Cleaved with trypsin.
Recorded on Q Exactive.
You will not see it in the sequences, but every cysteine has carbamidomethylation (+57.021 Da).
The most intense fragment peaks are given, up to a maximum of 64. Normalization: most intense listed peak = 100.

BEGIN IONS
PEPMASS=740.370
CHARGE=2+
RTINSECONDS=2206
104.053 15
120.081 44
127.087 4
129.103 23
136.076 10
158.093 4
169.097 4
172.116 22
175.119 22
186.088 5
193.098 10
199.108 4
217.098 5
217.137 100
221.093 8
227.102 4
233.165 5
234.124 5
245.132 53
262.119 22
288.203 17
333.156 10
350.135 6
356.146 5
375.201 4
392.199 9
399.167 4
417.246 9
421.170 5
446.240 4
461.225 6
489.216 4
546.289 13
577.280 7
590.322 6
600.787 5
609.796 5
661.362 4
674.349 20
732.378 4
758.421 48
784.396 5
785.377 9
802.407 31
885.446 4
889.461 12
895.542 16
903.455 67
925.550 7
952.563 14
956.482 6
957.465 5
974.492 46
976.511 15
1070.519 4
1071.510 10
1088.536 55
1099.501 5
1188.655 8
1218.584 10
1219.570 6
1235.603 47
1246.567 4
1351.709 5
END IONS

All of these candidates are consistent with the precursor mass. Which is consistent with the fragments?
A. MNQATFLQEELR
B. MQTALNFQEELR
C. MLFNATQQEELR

Final answer: C, MLFNATQQEELR.

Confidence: 0.99
Annotated peaks:
104.053: Imm-M
120.081: Imm-F
158.093: y1-NH3+
175.119: y1+
186.088: NA internal
217.137: a2+
234.124: FN-CO internal
245.132: b2+
262.119: FN internal
288.203: y2+
333.156: FNA internal
375.201: LFN internal
392.199: b3+
417.246: y3+
446.240: LFNA internal
489.216: b4-NH3+
546.289: y4+
577.280: b5+
609.796: y10-NH3++
674.349: y5+
784.396: y6-H2O+
785.377: y6-NH3+
802.407: y6+
885.446: y7-H2O+
903.455: y7+
956.482: y8-H2O+
957.465: y8-NH3+
974.492: y8+
1070.519: y9-H2O+
1071.510: y9-NH3+
1088.536: y9+
1218.584: y10-NH3+
1235.603: y10+